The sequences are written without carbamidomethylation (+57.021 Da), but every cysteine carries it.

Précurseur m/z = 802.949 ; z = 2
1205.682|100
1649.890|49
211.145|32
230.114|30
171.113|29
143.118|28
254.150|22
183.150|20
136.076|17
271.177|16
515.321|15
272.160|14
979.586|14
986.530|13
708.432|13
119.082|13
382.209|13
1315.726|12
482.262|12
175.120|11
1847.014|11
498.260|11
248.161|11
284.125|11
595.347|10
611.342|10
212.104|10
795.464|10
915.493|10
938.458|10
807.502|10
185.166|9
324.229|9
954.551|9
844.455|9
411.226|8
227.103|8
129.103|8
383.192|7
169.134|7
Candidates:
1) GLTQPETAVLLAYTK, 0.99
PTMs: none; Monoisotopic mass: 1603.8821 Da; Intensity explained: 60%; Protein's organism: Streptomyces rimosus; Residues whose order the peaks leave open: G1-L2, P5-E6, T7-A8, T14-K15
Fragment annotation: 129.103 is y1-H2O, 136.076 is imm Y, 143.118 is a2, 171.113 is b2, 212.104 is internal TQ-H2O, 227.103 is internal PE, 230.114 is internal TQ, 248.161 is y2, 254.150 is b3-H2O, 272.160 is b3, 382.209 is b4-H2O, 383.192 is b4-NH3, 411.226 is y3, 482.262 is y4, 498.260 is internal PETAV, 595.347 is y5, 611.342 is internal PETAVL, 708.432 is y6, 807.502 is y7, 979.586 is y9, 1205.682 is y11, 1315.726 is y12-H2O

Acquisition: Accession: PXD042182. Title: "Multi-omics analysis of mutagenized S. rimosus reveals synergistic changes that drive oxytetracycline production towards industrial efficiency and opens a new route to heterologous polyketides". The sample is from Streptomyces rimosus subsp. rimosus. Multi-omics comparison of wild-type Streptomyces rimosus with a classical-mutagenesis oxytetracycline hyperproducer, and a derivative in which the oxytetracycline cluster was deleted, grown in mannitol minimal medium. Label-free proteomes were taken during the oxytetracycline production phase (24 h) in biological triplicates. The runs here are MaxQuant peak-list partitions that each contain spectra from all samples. Sample conditions: material: cells. Proteins were digested with trypsin. Acquisition was done on Q Exactive HF. Fragment m/z values are singly charged equivalents where a charge could be assigned, and as recorded otherwise.